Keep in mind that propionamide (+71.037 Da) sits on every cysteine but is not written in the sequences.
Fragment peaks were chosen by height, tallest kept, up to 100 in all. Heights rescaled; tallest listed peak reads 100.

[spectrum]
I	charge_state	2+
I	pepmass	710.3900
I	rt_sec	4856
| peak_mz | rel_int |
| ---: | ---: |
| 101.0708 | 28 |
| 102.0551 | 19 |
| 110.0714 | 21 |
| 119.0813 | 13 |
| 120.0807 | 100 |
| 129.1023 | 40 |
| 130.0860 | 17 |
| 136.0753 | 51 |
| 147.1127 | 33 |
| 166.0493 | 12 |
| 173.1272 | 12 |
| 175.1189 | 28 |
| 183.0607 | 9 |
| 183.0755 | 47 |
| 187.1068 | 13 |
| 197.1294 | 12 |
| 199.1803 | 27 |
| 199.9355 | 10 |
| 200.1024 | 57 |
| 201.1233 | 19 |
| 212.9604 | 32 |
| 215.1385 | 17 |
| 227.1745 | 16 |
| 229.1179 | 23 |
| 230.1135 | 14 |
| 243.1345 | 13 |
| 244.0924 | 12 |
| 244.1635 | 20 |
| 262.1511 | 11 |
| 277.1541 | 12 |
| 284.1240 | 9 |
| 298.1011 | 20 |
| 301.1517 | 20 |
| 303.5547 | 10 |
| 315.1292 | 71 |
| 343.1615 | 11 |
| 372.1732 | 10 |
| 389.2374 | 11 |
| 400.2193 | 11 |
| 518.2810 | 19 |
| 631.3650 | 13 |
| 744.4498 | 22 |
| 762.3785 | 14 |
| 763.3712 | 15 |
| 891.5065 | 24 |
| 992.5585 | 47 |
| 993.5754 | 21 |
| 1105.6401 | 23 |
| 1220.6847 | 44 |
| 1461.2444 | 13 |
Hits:
1. AQDLTFLLEELK, probability 0.99
Mods: none
Chemical formula: C65H106N14O21
Error: -0.2 ppm
Bonds covered: 9 of 11
Source protein: Nesprin-2 (SYNE2, F1MF78)
Protein positions: 2198-2209
Precursor neutral mass: 1418.765 Da
Ion assignments:
120.08	F immonium
315.13	b3
200.10	b2
992.56	y8
183.08	b2-NH3
1220.68	y10
129.10	y1-H2O
147.11	y1
101.07	Q immonium
199.18	int(LL-CO)
891.51	y7
229.12	int(DL)
1105.64	y9
744.45	y6
298.10	b3-NH3
518.28	y4
102.06	E immonium
201.12	int(DL-CO)
130.09	y1-NH3
215.14	int(LT)
227.17	int(LL)
243.13	int(LE)
631.37	y5
244.09	int(QD)
197.13	int(LT-H2O)
389.24	y3
372.17	int(LEE)

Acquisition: Sample: Bos taurus. Sample conditions: strain: German Holstein; material: kidney cortex and medulla; medium: total mixed ration, 15% crude protein. Protease used: trypsin. Acquisition was done on Q Exactive HF.